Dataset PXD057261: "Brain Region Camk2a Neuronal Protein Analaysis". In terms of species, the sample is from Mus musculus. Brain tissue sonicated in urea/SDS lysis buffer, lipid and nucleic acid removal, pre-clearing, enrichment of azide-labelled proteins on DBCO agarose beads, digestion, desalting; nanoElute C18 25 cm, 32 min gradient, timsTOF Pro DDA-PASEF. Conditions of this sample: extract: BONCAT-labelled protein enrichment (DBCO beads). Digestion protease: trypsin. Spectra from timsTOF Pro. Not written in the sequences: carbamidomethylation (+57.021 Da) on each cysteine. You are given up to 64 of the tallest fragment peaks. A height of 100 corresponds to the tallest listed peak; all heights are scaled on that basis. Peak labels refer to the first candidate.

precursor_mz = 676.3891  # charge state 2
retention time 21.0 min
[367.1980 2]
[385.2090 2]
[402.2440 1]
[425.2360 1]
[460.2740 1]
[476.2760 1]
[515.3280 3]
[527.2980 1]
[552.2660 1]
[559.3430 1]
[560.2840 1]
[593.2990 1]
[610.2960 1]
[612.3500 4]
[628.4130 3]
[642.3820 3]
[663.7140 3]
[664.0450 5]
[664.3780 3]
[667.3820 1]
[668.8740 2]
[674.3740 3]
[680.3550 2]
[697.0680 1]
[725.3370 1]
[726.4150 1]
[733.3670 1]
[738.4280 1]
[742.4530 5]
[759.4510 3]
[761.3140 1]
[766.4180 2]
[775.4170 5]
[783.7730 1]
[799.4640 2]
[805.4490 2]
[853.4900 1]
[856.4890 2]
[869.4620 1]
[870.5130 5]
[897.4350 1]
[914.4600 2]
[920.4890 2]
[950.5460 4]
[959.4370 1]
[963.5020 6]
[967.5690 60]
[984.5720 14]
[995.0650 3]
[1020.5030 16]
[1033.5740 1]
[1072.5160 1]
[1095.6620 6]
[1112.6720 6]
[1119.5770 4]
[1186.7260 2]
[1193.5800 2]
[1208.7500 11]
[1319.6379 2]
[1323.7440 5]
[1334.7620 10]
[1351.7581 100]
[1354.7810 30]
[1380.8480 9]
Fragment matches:
402.2440	y3+ +INR
515.3280	y4+ +L
628.4130	y5+ +L
742.4530	y6+ +N
870.5130	y7+ +Q
967.5690	y8+ +P
1095.6620	y9+ +K
1208.7500	y10+ +L
385.2090	b3+ +(fo)-DLK
950.5460	b8+
853.4900	y7-NH3+
367.1980	b3-H2O+
593.2990	b5-NH3+
667.3820	precursor-H2O++
Likeliest peptide: (fo)-DLKPQNLLINR - probable, 85%; or another sequence or form - unlikely, 15%
Mods: formylation on the N-terminus | Chemical formula: C59H102N18O18 | Calculated mass: 1350.7619 Da | Mass error: +1.3 ppm | Explained intensity: 28% | Cleavages seen: 8 of 10 | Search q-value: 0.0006 | Protein match: Cyclin-dependent kinase 5 (Cdk5, P49615) | Position in protein: 126-136 | Neutral mass: 1350.764 Da | Residues the ladder does not order: I9-R11